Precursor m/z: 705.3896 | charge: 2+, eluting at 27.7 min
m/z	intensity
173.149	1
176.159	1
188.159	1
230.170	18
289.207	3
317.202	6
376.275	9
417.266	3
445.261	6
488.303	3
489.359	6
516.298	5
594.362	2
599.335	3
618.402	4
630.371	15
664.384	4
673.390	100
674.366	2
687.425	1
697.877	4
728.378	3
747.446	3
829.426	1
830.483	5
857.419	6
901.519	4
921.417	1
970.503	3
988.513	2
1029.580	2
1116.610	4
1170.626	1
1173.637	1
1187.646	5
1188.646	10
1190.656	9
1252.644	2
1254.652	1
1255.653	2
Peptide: (tmt)-SQAM(ox)EELK(tmt) - 0.99
Chemical formula: C54[13C]8H106N12[15N]2O20S | Theoretical neutral mass: 1408.7638 Da | Intensity explained: 73% | Observed mass: 1408.765 Da
Annotation:
173.149	1	?
176.159	1	?
188.159	1	?
230.170	18	tag ion
289.207	3	a(1)
317.202	6	b(1)
376.275	9	y(1)
417.266	3	a(2)
445.261	6	b(2)
488.303	3	a(3)
489.359	6	y(2)
516.298	5	b(3)
594.362	2	?
599.335	3	b(4)-CH4SO
618.402	4	y(3)
630.371	15	?
664.384	4	?
673.390	100	precursor-CH4SO^2
674.366	2	?
687.425	1	?
697.877	4	?
728.378	3	b(5)-CH4SO
747.446	3	y(4)
829.426	1	?
830.483	5	y(5)-CH4SO
857.419	6	b(6)-CH4SO
901.519	4	y(6)-CH4SO
921.417	1	b(6)
970.503	3	b(7)-CH4SO
988.513	2	?
1029.580	2	y(7)-CH4SO
1116.610	4	?
1170.626	1	?
1173.637	1	?
1187.646	5	?
1188.646	10	?
1190.656	9	?
1252.644	2	?
1254.652	1	?
1255.653	2	?

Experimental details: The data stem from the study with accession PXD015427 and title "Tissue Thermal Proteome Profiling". The sample derives from Rattus norvegicus. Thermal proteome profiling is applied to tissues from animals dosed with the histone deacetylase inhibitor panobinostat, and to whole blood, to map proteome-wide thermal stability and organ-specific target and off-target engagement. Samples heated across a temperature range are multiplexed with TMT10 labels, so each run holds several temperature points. Proteolysis: trypsin. Instrument: Q Exactive, HCD.